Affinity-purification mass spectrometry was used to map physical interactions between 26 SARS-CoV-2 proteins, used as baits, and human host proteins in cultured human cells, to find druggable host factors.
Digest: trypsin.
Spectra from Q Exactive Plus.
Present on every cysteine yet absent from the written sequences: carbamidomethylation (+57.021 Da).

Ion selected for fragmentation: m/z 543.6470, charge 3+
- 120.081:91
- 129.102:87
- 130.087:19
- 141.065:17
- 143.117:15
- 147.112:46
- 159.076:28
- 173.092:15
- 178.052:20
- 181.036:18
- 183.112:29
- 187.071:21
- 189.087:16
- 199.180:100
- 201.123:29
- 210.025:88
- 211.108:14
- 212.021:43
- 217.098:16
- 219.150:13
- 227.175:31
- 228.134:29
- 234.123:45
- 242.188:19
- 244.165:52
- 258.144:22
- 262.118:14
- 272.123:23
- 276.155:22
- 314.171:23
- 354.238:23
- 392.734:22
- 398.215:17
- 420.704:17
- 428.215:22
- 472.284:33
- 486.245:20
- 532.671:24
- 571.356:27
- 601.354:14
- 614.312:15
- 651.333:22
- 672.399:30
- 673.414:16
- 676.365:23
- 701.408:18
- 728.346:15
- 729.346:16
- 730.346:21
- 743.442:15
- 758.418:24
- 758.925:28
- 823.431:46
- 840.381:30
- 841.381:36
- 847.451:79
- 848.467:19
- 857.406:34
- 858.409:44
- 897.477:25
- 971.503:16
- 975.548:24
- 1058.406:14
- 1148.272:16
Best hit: LNAEIIKPVFLDEK [0.99]
Mass error: +0.4 ppm | Cleavages seen: 8 of 13 | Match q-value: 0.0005
Fragment ions: 120.081: imm F | 129.102: y1-H2O | 847.451: y7 | 147.112: y1 | 228.134: b2 | 758.925: y13 2+ isotope | 758.418: y13 2+ | 975.548: y8 | 314.171: int. AEI | 428.215: b4 | 258.144: y2-H2O | 651.333: y5 | 276.155: y2 | 130.087: y1-NH3 | 701.408: y12 2+ | 601.354: y10 2+ | 211.108: b2-NH3